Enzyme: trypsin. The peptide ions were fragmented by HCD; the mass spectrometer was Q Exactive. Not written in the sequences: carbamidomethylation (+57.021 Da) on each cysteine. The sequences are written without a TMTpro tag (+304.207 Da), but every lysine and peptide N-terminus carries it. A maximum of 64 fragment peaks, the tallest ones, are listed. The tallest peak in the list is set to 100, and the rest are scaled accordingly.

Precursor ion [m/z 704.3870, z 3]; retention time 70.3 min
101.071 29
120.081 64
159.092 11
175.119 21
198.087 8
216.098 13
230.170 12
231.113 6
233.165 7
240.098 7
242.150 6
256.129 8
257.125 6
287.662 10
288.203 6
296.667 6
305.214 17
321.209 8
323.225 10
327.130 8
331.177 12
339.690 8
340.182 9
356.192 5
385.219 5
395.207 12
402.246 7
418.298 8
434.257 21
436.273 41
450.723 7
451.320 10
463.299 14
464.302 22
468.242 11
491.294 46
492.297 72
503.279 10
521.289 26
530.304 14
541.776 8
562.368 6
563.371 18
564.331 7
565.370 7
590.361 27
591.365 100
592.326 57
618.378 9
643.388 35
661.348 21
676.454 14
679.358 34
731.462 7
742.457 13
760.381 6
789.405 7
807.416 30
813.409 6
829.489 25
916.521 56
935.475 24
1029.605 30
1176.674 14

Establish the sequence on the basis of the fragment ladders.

Precursor (3+) at m/z 704.3870: neutral mass 2110.139 Da.

y ions in order from the C-terminus, measured from water plus a proton (19.018):
y1 175.119: +156.101 = R
y2 288.203: +113.084 = L/I
y3 402.246: +114.043 = N
y4 530.304: +128.058 = Q
y5 643.388: +113.084 = L/I
y6 742.457: +99.069 = V
y7 829.489: +87.032 = S
y8 916.521: +87.032 = S
y9 1029.605: +113.084 = L/I
y10 1176.674: +147.069 = F
Between the last y ion and the whole peptide (MH+): 934.47 = a stretch that the mass alone does not identify

b series | from N-terminus | start H+ (1.007):
b1 434.257: +433.250 = E with the terminal +304.21
b2 521.289: +87.032 = S
b3 592.326: +71.037 = A
b4 679.358: +87.032 = S
b5 807.416: +128.058 = Q
b6 935.475: +128.059 = Q

We match the spectrum to ESASQQFLSSVIQNLR, calculated mass 2110.134 Da. The ladders do not distinguish L from I.

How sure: 99%
Peak labels:
m/z 101.071: imm(Q)
m/z 120.081: imm(F)
m/z 175.119: y1
m/z 198.087: internal SQ-H2O
m/z 216.098: internal SQ
m/z 242.150: internal IQ
m/z 257.125: internal QQ
m/z 288.203: y2
m/z 305.214: intact tag
m/z 356.192: internal IQN
m/z 385.219: y3-NH3
m/z 402.246: y3
m/z 434.257: b1
m/z 503.279: b2-H2O
m/z 521.289: b2
m/z 530.304: y4
m/z 564.331: a3
m/z 592.326: b3
m/z 643.388: y5
m/z 661.348: b4-H2O
m/z 679.358: b4
m/z 742.457: y6
m/z 789.405: b5-H2O
m/z 807.416: b5
m/z 829.489: y7
m/z 916.521: y8
m/z 935.475: b6
m/z 1029.605: y9
m/z 1176.674: y10